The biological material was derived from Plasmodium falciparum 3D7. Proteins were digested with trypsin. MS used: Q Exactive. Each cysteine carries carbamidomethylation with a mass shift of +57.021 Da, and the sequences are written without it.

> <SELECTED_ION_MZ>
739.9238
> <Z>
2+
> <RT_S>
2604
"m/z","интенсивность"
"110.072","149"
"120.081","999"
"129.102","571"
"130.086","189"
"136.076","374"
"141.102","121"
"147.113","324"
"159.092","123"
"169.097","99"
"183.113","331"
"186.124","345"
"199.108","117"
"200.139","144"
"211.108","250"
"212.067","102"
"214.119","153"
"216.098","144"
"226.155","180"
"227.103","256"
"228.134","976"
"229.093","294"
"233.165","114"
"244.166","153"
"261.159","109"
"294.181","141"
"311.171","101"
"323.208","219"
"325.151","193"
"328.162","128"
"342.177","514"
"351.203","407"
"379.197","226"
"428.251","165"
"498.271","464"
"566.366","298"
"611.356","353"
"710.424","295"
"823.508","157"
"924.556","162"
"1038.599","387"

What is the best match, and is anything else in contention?
LNNVNTIVLFGFK
Match confidence: confident, 99%
Other possibilities: n/a

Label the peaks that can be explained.
147.113 y1 | 294.181 y2 | 351.203 y3 | 498.271 y4 | 611.356 y5 | 710.424 y6 | 823.508 y7 | 924.556 y8 | 1038.599 y9 | 228.134 b2 | 342.177 b3 | 129.102 y1-H2O | 130.086 y1-NH3 | 211.108 b2-NH3 | 325.151 b3-NH3 | 200.139 a2 | 186.124 internal-NV-CO | 214.119 internal-NV | 216.098 internal-NT | 229.093 internal-NN | 233.165 internal-LF-CO | 261.159 internal-LF | 328.162 internal-NNV | 428.251 internal-VNTI | 120.081 F immonium

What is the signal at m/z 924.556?
The ion at m/z 924.556 is y8, corresponding to the last 8 residues (TIVLFGFK), charge 1+.

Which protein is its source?
40S ribosomal protein S24 (PF3D7_0519400, Q8I3R6), residues 50 to 62.

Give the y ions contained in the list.
y1, y2, y3, y4, y5, y6, y7, y8 and y9.